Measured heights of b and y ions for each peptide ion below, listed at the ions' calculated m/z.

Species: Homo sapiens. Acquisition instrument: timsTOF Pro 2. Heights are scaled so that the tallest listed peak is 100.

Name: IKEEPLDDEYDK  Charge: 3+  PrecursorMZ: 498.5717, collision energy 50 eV
262.140 [75.54] <y(2)>
371.229 [100.00] <b(3)>
425.203 [21.28] <y(3)>
500.271 [80.86] <b(4)>
554.246 [30.86] <y(4)>
669.273 [54.25] <y(5)>
784.300 [58.50] <y(6)>
1252.522 [98.93] <y(10)>

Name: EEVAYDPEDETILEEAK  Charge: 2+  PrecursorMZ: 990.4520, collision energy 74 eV
259.092 [85.94] <b(2)>
358.161 [96.88] <b(3)>
589.319 [73.44] <y(5)>
702.403 [32.81] <y(6)>
707.288 [85.94] <b(6)>
932.494 [34.38] <y(8)>
1047.521 [90.62] <y(9)>
1273.616 [71.88] <y(11)>
1388.643 [70.31] <y(12)>
1622.743 [100.00] <y(14)>

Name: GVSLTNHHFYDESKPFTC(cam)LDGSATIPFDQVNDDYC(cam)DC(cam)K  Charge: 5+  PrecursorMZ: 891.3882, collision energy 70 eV
244.129 [48.71] <b(3)>
307.143 [60.01] <y(2)>
357.213 [33.33] <b(4)>
422.170 [100.00] <y(3)>
497.249 [50.78] <b(9)^2>
545.184 [17.43] <y(8)^2>
572.304 [20.00] <b(6)>
578.780 [38.45] <b(10)^2>
582.201 [92.29] <y(4)>
636.294 [28.20] <b(11)^2>
700.815 [6.67] <b(12)^2>
709.363 [41.53] <b(7)>
744.331 [50.24] <b(13)^2>
745.264 [41.02] <y(5)>
808.379 [48.71] <b(14)^2>
838.322 [26.15] <y(13)^2>
846.422 [27.17] <b(8)>
856.905 [25.63] <b(15)^2>
860.291 [23.07] <y(6)>
930.439 [45.12] <b(16)^2>
975.318 [45.12] <y(7)>
993.490 [35.89] <b(9)>
1060.978 [38.45] <b(18)^2>
1089.361 [38.45] <y(8)>
1117.520 [43.58] <b(19)^2>
1156.553 [26.15] <b(10)>
1175.034 [28.71] <b(20)^2>
1188.430 [55.37] <y(9)>
1203.545 [25.63] <b(21)^2>
1247.061 [10.77] <b(22)^2>
1271.580 [29.74] <b(11)>
1282.579 [10.25] <b(23)^2>
1316.488 [25.12] <y(10)>
1333.103 [36.91] <b(24)^2>
1389.645 [20.51] <b(25)^2>
1400.623 [22.05] <b(12)>
1431.515 [18.97] <y(11)>
1483.636 [9.74] <y(25)^2>
1487.655 [52.83] <b(13)>
1578.583 [12.30] <y(12)>
1615.750 [13.33] <b(14)>
1675.636 [35.89] <y(13)>
1859.871 [11.79] <b(16)>
1960.919 [15.89] <b(17)>

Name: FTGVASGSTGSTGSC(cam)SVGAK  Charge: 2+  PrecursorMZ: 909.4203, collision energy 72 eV
218.150 [27.37] <y(2)>
249.123 [71.68] <b(2)>
275.171 [91.50] <y(3)>
306.145 [67.92] <b(3)>
374.240 [33.01] <y(4)>
405.213 [49.05] <b(4)>
461.272 [51.90] <y(5)>
476.250 [100.00] <b(5)>
563.282 [43.41] <b(6)>
620.304 [20.75] <b(7)>
621.302 [72.66] <y(6)>
708.334 [50.93] <y(7)>
765.356 [56.59] <y(8)>
808.384 [18.87] <b(9)>
865.405 [87.74] <b(10)>
866.404 [28.30] <y(9)>
953.436 [57.57] <y(10)>
1010.457 [10.38] <y(11)>
1053.485 [40.58] <b(12)>
1111.505 [51.90] <y(12)>
1198.537 [25.46] <y(13)>
1255.558 [87.74] <y(14)>
1342.590 [39.62] <y(15)>
1413.627 [35.84] <y(16)>
1600.691 [39.62] <b(18)>

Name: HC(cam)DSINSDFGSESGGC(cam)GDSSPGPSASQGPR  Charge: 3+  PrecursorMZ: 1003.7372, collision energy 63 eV
298.097 [82.52] <b(2)>
329.193 [33.98] <y(3)>
364.145 [56.30] <b(6)^2>
400.206 [87.40] <y(8)^2>
457.252 [57.28] <y(4)>
465.175 [91.26] <b(8)^2>
477.244 [93.21] <y(10)^2>
500.156 [9.71] <b(4)>
544.284 [33.98] <y(5)>
567.219 [64.06] <b(10)^2>
613.240 [44.65] <b(5)>
615.321 [66.02] <y(6)>
702.353 [47.58] <y(7)>
727.283 [46.61] <b(6)>
775.794 [67.97] <b(15)^2>
799.406 [68.95] <y(8)>
814.315 [37.87] <b(7)>
856.427 [44.65] <y(9)>
929.342 [74.76] <b(8)>
941.834 [73.78] <b(18)^2>
953.480 [92.24] <y(10)>
967.401 [42.72] <y(21)^2>
985.350 [100.00] <b(19)^2>
1040.512 [39.79] <y(11)>
1040.935 [57.28] <y(22)^2>
1077.392 [39.79] <b(21)^2>
1127.544 [55.32] <y(12)>
1299.592 [55.32] <y(14)>
1349.506 [47.58] <b(12)>
1573.666 [33.98] <y(17)>
1660.698 [22.33] <y(18)>

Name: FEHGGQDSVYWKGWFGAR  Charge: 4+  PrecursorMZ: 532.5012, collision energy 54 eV
175.119 [17.98] <y(1)>
225.627 [23.82] <y(4)^2>
246.156 [12.36] <y(2)>
277.118 [11.24] <b(2)>
303.178 [47.41] <y(3)>
386.156 [16.86] <b(7)^2>
411.224 [17.75] <y(7)^2>
414.177 [41.36] <b(3)>
450.246 [11.91] <y(4)>
471.199 [2.02] <b(4)>
528.220 [11.24] <b(5)>
636.325 [11.24] <y(5)>
656.279 [11.69] <b(6)>
693.347 [100.00] <y(6)>
771.306 [21.57] <b(7)>
821.442 [59.33] <y(7)>
858.338 [18.20] <b(8)>
957.406 [2.02] <b(9)>
990.461 [9.22] <y(17)^2>
1007.521 [7.87] <y(8)>
1170.584 [5.17] <y(9)>